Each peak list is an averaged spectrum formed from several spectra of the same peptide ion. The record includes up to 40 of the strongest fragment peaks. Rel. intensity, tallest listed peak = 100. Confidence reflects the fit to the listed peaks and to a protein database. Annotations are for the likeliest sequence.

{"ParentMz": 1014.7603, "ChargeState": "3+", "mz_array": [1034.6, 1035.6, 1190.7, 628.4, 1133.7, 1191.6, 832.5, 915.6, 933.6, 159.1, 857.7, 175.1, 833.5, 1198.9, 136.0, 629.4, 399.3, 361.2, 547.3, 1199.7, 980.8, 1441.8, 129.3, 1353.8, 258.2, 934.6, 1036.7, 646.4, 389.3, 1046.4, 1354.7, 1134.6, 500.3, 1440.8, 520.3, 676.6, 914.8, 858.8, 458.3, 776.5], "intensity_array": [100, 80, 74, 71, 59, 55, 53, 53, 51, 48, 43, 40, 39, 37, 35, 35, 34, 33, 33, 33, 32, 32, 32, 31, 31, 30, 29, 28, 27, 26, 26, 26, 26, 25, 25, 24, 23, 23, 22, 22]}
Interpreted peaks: 1034.6 -> y(10); 1035.6 -> y(10) 13C; 1190.7 -> y(12); 628.4 -> y(6); 1133.7 -> y(11); 1191.6 -> y(12) 13C; 832.5 -> y(8); 933.6 -> y(9); 857.7 -> y(17)(2+); 175.1 -> y(1); 136.0 -> imm(Y); 629.4 -> y(6) 13C; 399.3 -> y(3); 361.2 -> b(4); 547.3 -> b(5); 1353.8 -> y(13); 934.6 -> y(9) 13C; 646.4 -> b(6); 389.3 -> b(7)(2+); 1046.4 -> b(20)-18(2+); 1354.7 -> y(13) 13C; 500.3 -> y(4); 1440.8 -> y(14); 914.8 -> y(18)(2+)
Best match: ASSDWVMGSM(ox)M(ox)NGTDSYGVTTGFGATSHR [40%] or ASSDWVM(ox)GSM(ox)MNGTDSYGVTTGFGATSHR [30%] or ASSDWVM(ox)GSMM(ox)NGTDSYGVTTGFGATSHR [25%]
The doubt is over which residue is modified.

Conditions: The sample analysed here came from Zea mays. Fragmentation by HCD. Fragment tolerance: 0.5 m/z.